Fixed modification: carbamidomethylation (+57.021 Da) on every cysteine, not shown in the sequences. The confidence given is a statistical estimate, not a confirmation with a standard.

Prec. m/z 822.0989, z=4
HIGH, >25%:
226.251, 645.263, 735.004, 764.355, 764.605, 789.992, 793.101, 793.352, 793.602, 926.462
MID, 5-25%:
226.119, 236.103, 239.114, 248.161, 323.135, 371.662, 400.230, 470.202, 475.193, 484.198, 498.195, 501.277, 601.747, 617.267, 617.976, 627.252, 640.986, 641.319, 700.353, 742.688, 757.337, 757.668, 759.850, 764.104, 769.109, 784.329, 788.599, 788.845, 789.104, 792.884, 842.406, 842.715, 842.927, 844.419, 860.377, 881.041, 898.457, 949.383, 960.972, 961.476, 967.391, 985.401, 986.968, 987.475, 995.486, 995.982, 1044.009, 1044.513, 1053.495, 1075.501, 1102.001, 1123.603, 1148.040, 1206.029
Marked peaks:
y2 +TK	248.161
y6	700.353
y8 +PT	898.457
y10 +PK	1123.603
y14 2+	792.884
y17 2+ +PAV	926.462
y17 3+	617.976
y20 2+ +PSS(+79.97)	1102.001
y20 3+	735.004
b2 +HT	239.114
y18-H3PO4 2+	960.972
b6-H3PO4	627.252
b10-H3PO4	985.401
y18-H3PO4 2+ iso1	961.476
Best candidate: HTS(+79.97)N(+0.98)GFPSSSPSS(+79.97)PAVM(+15.99)EGQPKPTPPEETK
Est. probability: 0.80
Alternatives: none found

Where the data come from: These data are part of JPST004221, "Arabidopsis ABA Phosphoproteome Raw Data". Sample source (organism): Arabidopsis thaliana. The sample: strain: Col-0; genotype: wild type; material: root; treatment: abscisic acid (ABA); dose: 50 µM; time: 0 min; extract: phosphopeptide enrichment (HAMMOC). For digestion, trypsin was used. Mass spectrometer Q Exactive, fragmentation HCD.